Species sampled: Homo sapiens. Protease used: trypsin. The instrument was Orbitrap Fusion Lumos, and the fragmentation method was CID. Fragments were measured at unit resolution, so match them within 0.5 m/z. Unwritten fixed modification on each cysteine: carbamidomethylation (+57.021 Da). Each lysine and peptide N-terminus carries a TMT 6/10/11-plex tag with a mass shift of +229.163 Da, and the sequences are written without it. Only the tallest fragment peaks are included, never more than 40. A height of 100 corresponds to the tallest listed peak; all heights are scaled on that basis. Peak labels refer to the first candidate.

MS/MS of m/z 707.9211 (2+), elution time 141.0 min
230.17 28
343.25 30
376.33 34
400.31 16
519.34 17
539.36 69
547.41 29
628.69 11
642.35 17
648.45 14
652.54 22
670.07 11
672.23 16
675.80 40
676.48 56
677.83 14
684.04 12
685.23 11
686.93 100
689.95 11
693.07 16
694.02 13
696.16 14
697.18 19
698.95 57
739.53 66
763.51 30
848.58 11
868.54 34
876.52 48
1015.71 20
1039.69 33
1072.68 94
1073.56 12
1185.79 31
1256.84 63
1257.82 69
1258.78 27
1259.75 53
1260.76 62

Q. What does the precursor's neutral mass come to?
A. M = (m/z − 1.00728) × 2 = 1413.828 Da.

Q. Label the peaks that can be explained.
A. y1 +K at 376.33 | y2 +Y at 539.36 | y3 +I at 652.54 | y4 +S at 739.53 | y5 +E at 868.54 | y6 +F at 1015.71 | y7 +G at 1072.68 | b1 +L at 343.25 | b2 +G at 400.31 | b3 +F at 547.41 | b4 +E at 676.48 | b5 +S at 763.51 | b6 +I at 876.52 | b7 +Y at 1039.69 | a3 at 519.34 | a4 at 648.45 | a6 at 848.58 | precursor-H2O++ at 698.95 | y7 iso1 at 1073.56

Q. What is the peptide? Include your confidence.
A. LGFESIYK 0.99

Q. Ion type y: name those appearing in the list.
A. y1, y2, y3, y4, y5, y6 and y7.

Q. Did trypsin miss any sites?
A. No, none.

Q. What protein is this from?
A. DNA primase large subunit (PRIM2, P49643), residues 178 to 185.